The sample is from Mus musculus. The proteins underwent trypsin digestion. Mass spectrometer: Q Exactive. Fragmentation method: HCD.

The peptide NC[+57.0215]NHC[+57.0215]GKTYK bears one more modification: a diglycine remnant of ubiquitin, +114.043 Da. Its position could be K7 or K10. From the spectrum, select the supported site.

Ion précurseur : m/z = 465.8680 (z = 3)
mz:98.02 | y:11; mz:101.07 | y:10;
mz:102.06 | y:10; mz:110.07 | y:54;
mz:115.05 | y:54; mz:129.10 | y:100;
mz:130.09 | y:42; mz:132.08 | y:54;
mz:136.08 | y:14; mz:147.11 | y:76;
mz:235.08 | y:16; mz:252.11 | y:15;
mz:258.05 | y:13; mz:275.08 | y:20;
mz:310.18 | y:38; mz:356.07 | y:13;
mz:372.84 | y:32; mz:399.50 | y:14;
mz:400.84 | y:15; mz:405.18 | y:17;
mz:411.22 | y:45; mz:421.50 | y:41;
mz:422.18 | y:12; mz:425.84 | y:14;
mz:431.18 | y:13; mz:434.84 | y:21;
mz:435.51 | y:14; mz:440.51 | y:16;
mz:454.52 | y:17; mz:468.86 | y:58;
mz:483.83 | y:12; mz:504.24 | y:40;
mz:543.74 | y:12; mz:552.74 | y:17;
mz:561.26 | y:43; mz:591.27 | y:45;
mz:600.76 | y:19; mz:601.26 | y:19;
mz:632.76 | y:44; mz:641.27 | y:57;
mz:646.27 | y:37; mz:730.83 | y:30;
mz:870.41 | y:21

So it is K7: NC[+57.0215]NHC[+57.0215]GK[+114.0429]TYK. The ion evidence from y1+ at 147.11, y2+ at 310.18 and y3+ at 411.22 matches a modified K7 and not a modification on K10.

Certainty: 99%
Ion assignments: 147.11 (y1+) | 310.18 (y2+) | 411.22 (y3+) | 870.41 (y6+) | 504.24 (y7++) | 561.26 (y8++) | 641.27 (y9++) | 275.08 (b2+) | 129.10 (y1-H2O+) | 130.09 (y1-NH3+) | 552.74 (y8-NH3++) | 632.76 (y9-NH3++) | 258.05 (b2-NH3+) | 252.11 (internal NH) | 110.07 (immonium H) | 136.08 (immonium Y)